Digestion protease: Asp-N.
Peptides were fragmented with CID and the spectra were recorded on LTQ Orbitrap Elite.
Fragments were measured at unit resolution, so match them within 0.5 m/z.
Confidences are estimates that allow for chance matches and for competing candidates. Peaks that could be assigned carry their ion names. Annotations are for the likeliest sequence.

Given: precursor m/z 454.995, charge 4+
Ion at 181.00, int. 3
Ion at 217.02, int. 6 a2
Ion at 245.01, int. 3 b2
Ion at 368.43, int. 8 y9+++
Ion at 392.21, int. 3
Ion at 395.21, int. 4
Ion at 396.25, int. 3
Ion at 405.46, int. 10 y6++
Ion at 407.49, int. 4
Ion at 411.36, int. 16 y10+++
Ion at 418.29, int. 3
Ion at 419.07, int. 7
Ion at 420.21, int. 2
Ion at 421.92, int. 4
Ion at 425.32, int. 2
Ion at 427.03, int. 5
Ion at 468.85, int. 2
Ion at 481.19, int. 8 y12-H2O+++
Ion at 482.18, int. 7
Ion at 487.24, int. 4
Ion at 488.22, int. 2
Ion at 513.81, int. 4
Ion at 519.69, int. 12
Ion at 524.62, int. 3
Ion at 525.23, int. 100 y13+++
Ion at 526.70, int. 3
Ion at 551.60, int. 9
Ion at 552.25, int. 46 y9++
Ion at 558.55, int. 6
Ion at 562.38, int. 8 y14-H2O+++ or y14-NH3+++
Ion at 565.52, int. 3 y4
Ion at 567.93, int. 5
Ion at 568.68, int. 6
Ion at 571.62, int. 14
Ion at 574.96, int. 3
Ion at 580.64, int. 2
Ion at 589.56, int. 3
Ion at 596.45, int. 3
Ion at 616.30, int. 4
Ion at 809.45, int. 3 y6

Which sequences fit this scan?
DENEVKPVPPFKRVY
Estimated probability: 99%
Competing matches: nothing close

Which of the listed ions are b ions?
b2.

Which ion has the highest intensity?
Identity of m/z 525.23: y13+++ - the last 13 residues (NEVKPVPPFKRVY), charge 3+.